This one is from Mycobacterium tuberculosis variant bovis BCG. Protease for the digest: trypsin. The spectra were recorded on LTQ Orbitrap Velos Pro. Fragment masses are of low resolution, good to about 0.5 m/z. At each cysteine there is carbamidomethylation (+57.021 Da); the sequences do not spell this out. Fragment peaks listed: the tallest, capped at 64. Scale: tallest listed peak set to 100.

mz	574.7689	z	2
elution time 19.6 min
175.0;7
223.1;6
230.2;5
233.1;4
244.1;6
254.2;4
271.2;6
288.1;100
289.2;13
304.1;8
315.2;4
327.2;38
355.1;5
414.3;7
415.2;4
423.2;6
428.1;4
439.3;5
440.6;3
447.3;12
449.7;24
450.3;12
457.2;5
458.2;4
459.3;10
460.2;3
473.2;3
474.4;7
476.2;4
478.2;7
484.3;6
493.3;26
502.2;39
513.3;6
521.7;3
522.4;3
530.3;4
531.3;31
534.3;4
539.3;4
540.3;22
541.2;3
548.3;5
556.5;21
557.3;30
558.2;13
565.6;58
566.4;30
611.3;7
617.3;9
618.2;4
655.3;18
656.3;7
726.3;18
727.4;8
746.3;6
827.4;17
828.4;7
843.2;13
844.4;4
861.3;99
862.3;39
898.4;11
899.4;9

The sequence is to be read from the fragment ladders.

Precursor record: m/z 574.7689 | charge 2+ | neutral mass 1147.523 Da.

y series, read from the C-terminus, starting from water plus a proton (19.018):
y1 175.0: +156.0 = R
y2 288.1: +113.1 = L/I
y4 540.3: +252.2 = tentatively D + H, order unknown
y5 655.3: +115.0 = D
y6 726.3: +71.0 = A
y7 827.4: +101.1 = T
y8 898.4: +71.0 = A
Gap from the last y ion to MH+: 250.1 = tentatively H + L/I, or S + Y, order unknown

b series from the N-terminal end, starting value H+ (1.007):
b? 423.2: +422.2 = unidentified residues
b? 746.3: +323.1 = tentatively C(+57.02) + Y, or H + W, order unknown
b? 861.3: +115.0 = D
Taking water and the last b ion from MH+ leaves 269.2 = tentatively L/I + R, order unknown

Joining the ladders at b 746.3 and y 540.3: 137.1 = H

From these steps alone: (250.1 Da)ATADHDLR. L is written for L/I.

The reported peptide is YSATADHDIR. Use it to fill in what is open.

YS accounts for the 250.1 gap (calc. 250.095).
The whole peptide comes to 1147.526 Da, against 1147.523 measured.

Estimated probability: 0.99
Ion assignments: y_1 at 175.0; y_2 at 288.1; y_4 at 540.3; y_5 at 655.3; y_6 at 726.3; y_7 at 827.4; y_7++ at 414.3; y_8 at 898.4; y_8++ at 449.7; y_9++ at 493.3; b_4 at 423.2; b_7 at 746.3; b_8 at 861.3; y_2-NH3 at 271.2; b_2-H2O at 233.1; b_3-H2O at 304.1; b_5-H2O at 476.2; b_8-H2O at 843.2; a_2 at 223.1; parent-H2O++ at 565.6; y_4 13C at 541.2; y_5 13C at 656.3; y_6 13C at 727.4; y_7 13C at 828.4; b_8-H2O 13C at 844.4; b_8 13C at 862.3